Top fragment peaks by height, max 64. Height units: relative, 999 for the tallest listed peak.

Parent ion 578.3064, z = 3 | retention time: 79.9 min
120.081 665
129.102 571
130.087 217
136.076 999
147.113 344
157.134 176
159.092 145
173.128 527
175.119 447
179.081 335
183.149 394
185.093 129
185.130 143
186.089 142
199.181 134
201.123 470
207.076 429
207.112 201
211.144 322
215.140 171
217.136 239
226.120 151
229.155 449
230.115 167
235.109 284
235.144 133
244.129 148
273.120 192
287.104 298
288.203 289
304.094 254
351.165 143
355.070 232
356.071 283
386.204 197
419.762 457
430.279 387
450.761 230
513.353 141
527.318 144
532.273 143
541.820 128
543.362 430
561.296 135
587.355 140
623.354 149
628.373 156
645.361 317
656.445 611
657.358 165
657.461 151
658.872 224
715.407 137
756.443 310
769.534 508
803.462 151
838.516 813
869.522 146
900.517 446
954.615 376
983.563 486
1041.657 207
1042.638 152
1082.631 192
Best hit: DGMLAYVNLVQRPEK
Match confidence: confident
Elemental formula: C76H125N21O23S
Precursor error: -0.2 ppm
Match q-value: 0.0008
Order not fixed by the main ion series: D1-M3, Q11-E14
Peaks accounted for:
120.081 665 unknown
129.102 571 y1-H2O
130.087 217 y1-NH3
136.076 999 imm Y
147.113 344 y1
157.134 176 unknown
159.092 145 unknown
173.128 527 unknown
175.119 447 unknown
179.081 335 unknown
183.149 394 unknown
185.093 129 unknown
185.130 143 unknown
186.089 142 unknown
199.181 134 unknown
201.123 470 unknown
207.076 429 unknown
207.112 201 unknown
211.144 322 unknown
215.140 171 unknown
217.136 239 unknown
226.120 151 unknown
229.155 449 unknown
230.115 167 unknown
235.109 284 unknown
235.144 133 unknown
244.129 148 unknown
273.120 192 unknown
287.104 298 unknown
288.203 289 unknown
304.094 254 b3
351.165 143 unknown
355.070 232 unknown
356.071 283 unknown
386.204 197 unknown
419.762 457 unknown
430.279 387 unknown
450.761 230 unknown
513.353 141 unknown
527.318 144 unknown
532.273 143 unknown
541.820 128 y9 2+
543.362 430 unknown
561.296 135 unknown
587.355 140 unknown
623.354 149 y10 2+
628.373 156 unknown
645.361 317 unknown
656.445 611 unknown
657.358 165 y5
657.461 151 unknown
658.872 224 y11 2+
715.407 137 y12 2+
756.443 310 y6
769.534 508 unknown
803.462 151 unknown
838.516 813 unknown
869.522 146 y7
900.517 446 unknown
954.615 376 unknown
983.563 486 y8
1041.657 207 unknown
1042.638 152 unknown
1082.631 192 y9

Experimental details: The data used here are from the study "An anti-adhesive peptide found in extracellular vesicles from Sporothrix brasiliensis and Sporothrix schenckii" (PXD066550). Sample from Sporothrix sp. The proteins were cleaved with trypsin. Spectra were acquired by HCD fragmentation; the instrument was Orbitrap Exploris 480.